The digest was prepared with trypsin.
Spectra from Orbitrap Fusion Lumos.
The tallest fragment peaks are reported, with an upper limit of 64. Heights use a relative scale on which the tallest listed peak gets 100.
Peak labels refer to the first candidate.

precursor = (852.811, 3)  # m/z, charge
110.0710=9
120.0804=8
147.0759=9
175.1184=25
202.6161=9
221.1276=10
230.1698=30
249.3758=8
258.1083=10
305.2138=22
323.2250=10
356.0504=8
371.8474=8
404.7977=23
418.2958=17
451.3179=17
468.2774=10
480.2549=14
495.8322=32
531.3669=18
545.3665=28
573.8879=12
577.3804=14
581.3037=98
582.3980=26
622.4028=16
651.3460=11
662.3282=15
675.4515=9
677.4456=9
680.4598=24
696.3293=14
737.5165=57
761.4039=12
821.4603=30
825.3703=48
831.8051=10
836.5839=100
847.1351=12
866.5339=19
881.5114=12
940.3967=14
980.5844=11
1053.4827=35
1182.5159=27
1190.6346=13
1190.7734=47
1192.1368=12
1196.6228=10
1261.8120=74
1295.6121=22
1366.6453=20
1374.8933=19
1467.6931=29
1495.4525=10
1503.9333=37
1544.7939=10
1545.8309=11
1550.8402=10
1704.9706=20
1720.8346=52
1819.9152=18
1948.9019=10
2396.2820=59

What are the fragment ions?
175.1184 y1 +R, 480.2549 y4 +GTF, 581.3037 y5 +T, 696.3293 y6 +D, 825.3703 y7 +E, 940.3967 y8 +D, 1053.4827 y9 +L, 1182.5159 y10 +E, 1295.6121 y11 +I, 1366.6453 y12 +A, 1467.6931 y13 +T, 1720.8346 y16 +PGV, 1819.9152 y17 +V, 737.5165 b1 +(tmtpro)-K(tmtpro), 836.5839 b2 +V, 495.8322 b4++ +PG, 545.3665 b5++ +V, 1190.7734 b6 +T, 1261.8120 b7 +A, 1374.8933 b8 +I, 1503.9333 b9 +E, 866.5339 b11++ +LD, 622.4028 b7-H2O++, 847.1351 prec-NH3+++, 120.0804 immonium F, 305.2138 intact tag

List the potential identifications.
1. (tmtpro)-K(tmtpro)VPGVTAIELDEDTGTFR | 0.99

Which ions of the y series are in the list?
y1, y4, y5, y6, y7, y8, y9, y10, y11, y12, y13, y16 and y17.

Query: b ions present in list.
b1, b2, b4, b5, b6, b7, b8, b9 and b11.